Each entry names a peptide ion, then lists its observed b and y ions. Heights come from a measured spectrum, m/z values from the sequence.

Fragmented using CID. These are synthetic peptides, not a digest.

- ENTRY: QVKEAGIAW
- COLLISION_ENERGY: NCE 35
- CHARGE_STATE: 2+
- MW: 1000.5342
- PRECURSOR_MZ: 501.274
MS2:
205.097: 849 [y1]
228.134: 70 [b2]
276.134: 999 [y2]
356.229: 10 [b3]
363.711: 30 [b7++]
387.711: 30 [y7++]
389.218: 30 [y3]
399.229: 320 [b8++]
437.245: 20 [y8++]
446.240: 70 [y4]
485.272: 40 [b4]
517.277: 30 [y5]
556.309: 40 [b5]
613.330: 20 [b6]
646.320: 20 [y6]
726.414: 370 [b7]
774.414: 240 [y7]
797.452: 659 [b8]

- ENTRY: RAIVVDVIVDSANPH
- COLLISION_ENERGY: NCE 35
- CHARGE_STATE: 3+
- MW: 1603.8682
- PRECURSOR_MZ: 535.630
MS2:
156.077: 30 [y1]
253.130: 110 [y2]
327.700: 40 [b6++]
367.172: 340 [y3]
370.172: 150 [y7++]
377.235: 210 [b7++]
426.714: 90 [y8++]
433.777: 619 [b8++]
438.210: 250 [y4]
440.298: 30 [b4]
476.248: 20 [y9++]
483.311: 999 [b9++]
525.242: 130 [y5]
540.824: 50 [b10++]
584.340: 260 [b11++]
619.859: 410 [b12++]
640.269: 629 [y6]
654.393: 100 [b6]
676.880: 360 [b13++]
724.891: 10 [y14++]
739.337: 400 [y7]
753.462: 430 [b7]
852.421: 40 [y8]
866.546: 340 [b8]
965.614: 20 [b9]

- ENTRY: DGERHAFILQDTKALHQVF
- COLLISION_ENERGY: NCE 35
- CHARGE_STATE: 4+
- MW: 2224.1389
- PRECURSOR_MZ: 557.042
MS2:
166.086: 44 [y1]
265.155: 67 [y2]
298.133: 44 [b5++]
333.651: 111 [b6++]
357.700: 44 [y6++]
389.868: 67 [b10+++]
393.213: 89 [y3]
407.186: 222 [b7++]
421.748: 22 [y7++]
458.199: 44 [b4]
463.728: 688 [b8++]
471.601: 22 [y12+++]
472.272: 644 [y8++]
504.592: 133 [b13+++]
520.270: 289 [b9++]
528.271: 999 [b14+++]
530.272: 89 [y4]
584.299: 178 [b10++]
593.814: 44 [y10++]
595.258: 111 [b5]
611.652: 289 [b16+++]
641.812: 843 [b11++]
650.356: 133 [y11++]
654.338: 843 [b17+++]
666.295: 111 [b6]
685.037: 44 [y17+++]
687.361: 178 [b18+++]
692.336: 155 [b12++]
704.045: 22 [y18+++]
706.898: 178 [y12++]
714.393: 89 [y6]
756.384: 111 [b13++]
780.433: 111 [y13++]
813.364: 44 [b7]
815.951: 22 [y14++]
848.444: 22 [b15++]
916.974: 44 [b16++]
926.448: 89 [b8]
1039.532: 22 [b9]

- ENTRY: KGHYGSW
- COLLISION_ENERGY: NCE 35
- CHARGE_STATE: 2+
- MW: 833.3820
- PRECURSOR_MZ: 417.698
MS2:
186.124: 70 [b2]
205.097: 999 [y1]
272.137: 20 [b5++]
292.129: 519 [y2]
315.653: 90 [b6++]
323.183: 519 [b3]
325.140: 40 [y5++]
349.151: 280 [y3]
353.651: 240 [y6++]
486.246: 450 [b4]
512.214: 370 [y4]
543.267: 460 [b5]
630.299: 929 [b6]
649.273: 160 [y5]
706.294: 270 [y6]

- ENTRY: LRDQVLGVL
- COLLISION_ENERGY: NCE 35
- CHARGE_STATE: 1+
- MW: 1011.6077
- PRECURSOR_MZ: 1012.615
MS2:
385.219: 210 [b3]
513.278: 70 [b4]
612.346: 70 [b5]
725.430: 100 [b6]
782.452: 140 [b7]
881.520: 320 [b8]
899.531: 999 [y8]

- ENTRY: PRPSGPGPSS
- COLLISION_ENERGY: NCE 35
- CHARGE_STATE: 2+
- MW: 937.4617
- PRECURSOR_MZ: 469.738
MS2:
254.161: 699 [b2]
290.135: 170 [y3]
296.664: 20 [b6++]
325.174: 30 [b7++]
347.156: 30 [y4]
373.701: 260 [b8++]
417.217: 999 [b9++]
421.212: 10 [y9++]
438.246: 150 [b4]
444.209: 190 [y5]
495.267: 230 [b5]
501.230: 110 [y6]
592.320: 40 [b6]
649.342: 420 [b7]
685.315: 659 [y8]
841.416: 20 [y9]

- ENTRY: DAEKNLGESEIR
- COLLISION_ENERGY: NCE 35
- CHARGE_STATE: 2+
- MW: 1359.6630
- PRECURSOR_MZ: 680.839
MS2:
288.203: 120 [y2]
316.114: 40 [b3]
417.246: 30 [y3]
444.209: 40 [b4]
504.278: 280 [y4]
523.285: 300 [y9++]
558.252: 120 [b5]
587.807: 170 [y10++]
593.783: 10 [b11++]
623.325: 619 [y11++]
633.320: 110 [y5]
671.336: 220 [b6]
690.342: 729 [y6]
728.357: 20 [b7]
803.426: 569 [y7]
857.400: 50 [b8]
917.469: 999 [y8]
1045.564: 110 [y9]
1073.475: 40 [b10]
1174.606: 20 [y10]
1186.559: 30 [b11]

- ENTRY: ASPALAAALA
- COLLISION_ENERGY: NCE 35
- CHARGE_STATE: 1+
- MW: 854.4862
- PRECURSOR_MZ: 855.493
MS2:
440.250: 20 [b5]
511.287: 30 [b6]
582.325: 90 [b7]
600.372: 20 [y7]
653.362: 310 [b8]
697.424: 60 [y8]
766.446: 999 [b9]
784.456: 40 [y9]

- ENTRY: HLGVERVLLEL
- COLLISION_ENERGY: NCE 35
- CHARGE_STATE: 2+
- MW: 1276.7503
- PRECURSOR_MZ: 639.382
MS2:
251.150: 330 [b2]
261.145: 20 [y2]
308.172: 20 [b3]
346.696: 20 [b6++]
374.229: 20 [y3]
396.230: 30 [b7++]
407.240: 40 [b4]
452.772: 150 [b8++]
487.313: 10 [y4]
509.314: 360 [b9++]
536.283: 30 [b5]
570.853: 50 [y10++]
573.835: 929 [b10++]
586.381: 40 [y5]
692.384: 20 [b6]
742.482: 50 [y6]
791.452: 50 [b7]
871.525: 120 [y7]
904.536: 140 [b8]
970.593: 50 [y8]
1017.620: 150 [b9]
1027.615: 999 [y9]
1140.699: 180 [y10]
1146.663: 20 [b10]

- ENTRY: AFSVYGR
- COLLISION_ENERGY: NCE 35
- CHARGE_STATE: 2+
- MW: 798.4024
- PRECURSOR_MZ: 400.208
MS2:
175.119: 20 [y1]
219.113: 400 [b2]
232.140: 40 [y2]
291.156: 20 [y5++]
306.145: 80 [b3]
364.690: 20 [y6++]
395.204: 180 [y3]
494.272: 100 [y4]
568.277: 20 [b5]
581.304: 999 [y5]

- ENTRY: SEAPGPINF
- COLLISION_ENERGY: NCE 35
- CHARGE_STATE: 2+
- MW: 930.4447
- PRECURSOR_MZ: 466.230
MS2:
166.086: 230 [y1]
217.082: 280 [b2]
280.129: 150 [y2]
288.119: 519 [b3]
385.172: 60 [b4]
393.213: 40 [y3]
442.193: 90 [b5]
490.266: 40 [y4]
539.246: 20 [b6]
547.287: 60 [y5]
644.340: 999 [y6]
652.330: 240 [b7]
715.377: 40 [y7]
766.373: 270 [b8]

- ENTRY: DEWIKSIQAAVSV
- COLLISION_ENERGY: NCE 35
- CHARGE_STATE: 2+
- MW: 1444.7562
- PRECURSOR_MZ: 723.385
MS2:
205.118: 46 [y2]
245.077: 15 [b2]
304.187: 123 [y3]
375.224: 46 [y4]
431.156: 184 [b3]
446.261: 154 [y5]
536.277: 77 [b9++]
544.240: 307 [b4]
571.796: 599 [b10++]
574.320: 184 [y6]
601.351: 123 [y11++]
621.330: 999 [b11++]
664.846: 522 [b12++]
665.872: 830 [y12++]
672.335: 184 [b5]
687.404: 46 [y7]
759.367: 61 [b6]
774.436: 77 [y8]
872.451: 184 [b7]
902.531: 200 [y9]
1000.510: 384 [b8]
1015.615: 138 [y10]
1071.547: 184 [b9]
1142.584: 599 [b10]
1201.694: 46 [y11]
1241.652: 522 [b11]

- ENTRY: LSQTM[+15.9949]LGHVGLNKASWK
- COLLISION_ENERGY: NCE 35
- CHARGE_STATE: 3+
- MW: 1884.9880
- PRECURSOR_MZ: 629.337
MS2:
201.123: 70 [b2]
329.182: 10 [b3]
333.192: 20 [y2]
367.203: 20 [y6++]
420.224: 30 [y3]
423.745: 20 [y7++]
430.230: 30 [b4]
442.718: 20 [b8++]
452.256: 90 [y8++]
491.261: 50 [y4]
492.253: 30 [b9++]
501.790: 80 [y9++]
520.763: 20 [b10++]
570.320: 100 [y10++]
577.265: 60 [b5]
598.830: 260 [y11++]
619.356: 40 [y5]
655.372: 280 [y12++]
690.349: 30 [b6]
698.374: 20 [b13++]
728.890: 350 [y13++]
733.399: 60 [y6]
747.371: 120 [b7]
777.409: 20 [b15++]
779.414: 999 [y14++]
843.443: 729 [y15++]
846.483: 50 [y7]
870.448: 100 [b16++]
884.429: 80 [b8]
886.959: 739 [y16++]
903.505: 130 [y8]
983.498: 20 [b9]
1002.573: 20 [y9]
1040.519: 20 [b10]

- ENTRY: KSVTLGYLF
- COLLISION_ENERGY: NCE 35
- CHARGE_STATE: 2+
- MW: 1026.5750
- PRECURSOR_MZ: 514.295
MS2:
166.086: 280 [y1]
279.170: 270 [y2]
315.203: 40 [b3]
375.213: 20 [b7++]
416.250: 60 [b4]
431.755: 190 [b8++]
442.234: 30 [y3]
499.255: 110 [y4]
529.334: 170 [b5]
586.356: 50 [b6]
612.339: 60 [y5]
713.387: 80 [y6]
749.419: 460 [b7]
862.503: 999 [b8]